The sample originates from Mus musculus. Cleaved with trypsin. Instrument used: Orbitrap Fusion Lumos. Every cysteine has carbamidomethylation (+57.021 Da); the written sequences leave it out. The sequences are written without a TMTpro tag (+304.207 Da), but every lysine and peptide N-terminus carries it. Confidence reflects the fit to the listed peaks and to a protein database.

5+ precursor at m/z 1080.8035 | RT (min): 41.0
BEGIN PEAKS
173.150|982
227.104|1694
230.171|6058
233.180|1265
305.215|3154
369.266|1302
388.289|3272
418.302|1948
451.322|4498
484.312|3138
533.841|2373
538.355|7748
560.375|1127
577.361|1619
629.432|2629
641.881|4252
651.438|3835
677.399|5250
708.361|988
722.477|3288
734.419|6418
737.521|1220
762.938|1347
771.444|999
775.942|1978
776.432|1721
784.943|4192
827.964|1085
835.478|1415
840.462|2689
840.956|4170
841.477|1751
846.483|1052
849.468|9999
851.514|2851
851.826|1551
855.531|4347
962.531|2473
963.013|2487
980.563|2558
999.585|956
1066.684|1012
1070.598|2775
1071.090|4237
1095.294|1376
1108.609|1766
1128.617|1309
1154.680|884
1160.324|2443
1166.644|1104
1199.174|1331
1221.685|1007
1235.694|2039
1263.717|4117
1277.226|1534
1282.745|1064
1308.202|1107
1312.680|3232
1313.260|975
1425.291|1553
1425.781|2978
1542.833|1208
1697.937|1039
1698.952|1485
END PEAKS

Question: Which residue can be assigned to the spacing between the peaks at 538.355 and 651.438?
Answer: The gap amounts to 113.083; the matching residue is leucine or isoleucine (L/I) at residue mass 113.084.

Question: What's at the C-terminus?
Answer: Lysine (K).

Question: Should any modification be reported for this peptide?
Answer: No, nothing to report.

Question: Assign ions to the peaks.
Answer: {"227.104": "int. EP", "305.215": "intact tag", "369.266": "b1^2", "451.322": "y1", "484.312": "b3^2", "533.841": "b4^2", "538.355": "y2", "577.361": "b5^2", "629.432": "int. PVK", "641.881": "b6^2", "651.438": "y3", "677.399": "b7^2", "722.477": "y4", "734.419": "b8^2", "737.521": "b1", "775.942": "b9-H2O^2", "776.432": "b9-NH3^2", "784.943": "b9^2", "840.462": "b10-H2O^2", "840.956": "b10-NH3^2", "849.468": "b10^2", "851.514": "y5", "855.531": "int. PEPVK", "980.563": "y6", "1066.684": "b4", "1070.598": "y14^2", "1071.090": "y14^2 isotope", "1166.644": "y8", "1263.717": "y9", "1282.745": "b6", "1697.937": "b10", "1698.952": "b10 isotope"}

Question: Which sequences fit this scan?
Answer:
1. KTEVSEANTEPEPVKPEGLVVNGKEEEPSVEEALSK | 99%

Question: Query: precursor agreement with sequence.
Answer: The deviation from the calculated m/z of 1080.8008 is +2.5 ppm.